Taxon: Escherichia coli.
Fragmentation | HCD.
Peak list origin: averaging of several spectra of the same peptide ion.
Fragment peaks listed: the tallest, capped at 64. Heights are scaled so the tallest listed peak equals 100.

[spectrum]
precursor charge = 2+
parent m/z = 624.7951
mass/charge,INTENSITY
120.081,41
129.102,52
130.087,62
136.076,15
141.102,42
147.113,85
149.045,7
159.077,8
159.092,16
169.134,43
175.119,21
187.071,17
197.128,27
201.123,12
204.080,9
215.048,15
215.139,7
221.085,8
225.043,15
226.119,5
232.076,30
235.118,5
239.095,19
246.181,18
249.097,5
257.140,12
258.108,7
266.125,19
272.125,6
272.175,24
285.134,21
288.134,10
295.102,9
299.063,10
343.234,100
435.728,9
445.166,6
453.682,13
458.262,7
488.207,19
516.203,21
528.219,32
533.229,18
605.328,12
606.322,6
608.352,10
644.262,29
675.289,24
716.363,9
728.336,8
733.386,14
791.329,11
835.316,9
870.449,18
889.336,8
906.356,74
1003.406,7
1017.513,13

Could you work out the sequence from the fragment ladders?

The precursor at m/z 624.7951 with charge 2+ has a neutral mass of 1247.576 Da.

y series, C-terminal end first, starting from the mass of water plus a proton (19.018):
y1 147.113: +128.095 = K
y2 246.181: +99.068 = V
y3 343.234: +97.053 = P
y4 458.262: +115.028 = D
y5 605.328: +147.066 = F
y6 733.386: +128.058 = Q
y7 870.449: +137.063 = H
y8 1017.513: +147.064 = F
Spacing between the final y ion and MH+: 231.07 = a gap that could be C + Q

For the b series, read from the N-terminus and start from a proton (1.007):
b2 232.076: +231.069 = a gap that could be C + Q
b4 516.203: +284.127 = a gap that could be F + H
b5 644.262: +128.059 = Q
b6 791.329: +147.067 = F
b7 906.356: +115.027 = D
b8 1003.406: +97.050 = P
From the final b ion to the full peptide (MH+, water subtracted): 227.17 = a gap that could be K + V

Combined: [231.069]FHQFDPVK. These steps give only the mass of each gap.

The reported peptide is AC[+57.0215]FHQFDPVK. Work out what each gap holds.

The gap of 231.069 is AC[+57.0215], calculated 231.068.
Its calculated mass is 1247.576 Da, and the precursor gives 1247.576.

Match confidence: secure, 99%
Ions assigned:
| m/z | ion |
|---|---|
| 343.234 | y3 |
| 147.113 | y1 |
| 906.356 | b7 |
| 130.087 | y1-NH3 |
| 129.102 | y1-H2O |
| 169.134 | internal PV-CO |
| 120.081 | Imm-F |
| 528.219 | internal HQFD |
| 232.076 | b2 |
| 644.262 | b5 |
| 197.128 | internal PV |
| 516.203 | b4 |
| 285.134 | internal FH |
| 266.125 | internal HQ |
| 488.207 | a4 |
| 870.449 | y7 |
| 246.181 | y2 |
| 733.386 | y6 |
| 453.682 | b7++ |
| 1017.513 | y8 |
| 605.328 | y5 |
| 257.140 | internal FH-CO |
| 791.329 | b6 |
| 716.363 | y6-NH3 |
| 204.080 | a2 |
| 435.728 | y7++ |
| 889.336 | b7-NH3 |
| 458.262 | y4 |
| 1003.406 | b8 |
| 445.166 | b7-NH3++ |
| 606.322 | y5 13C |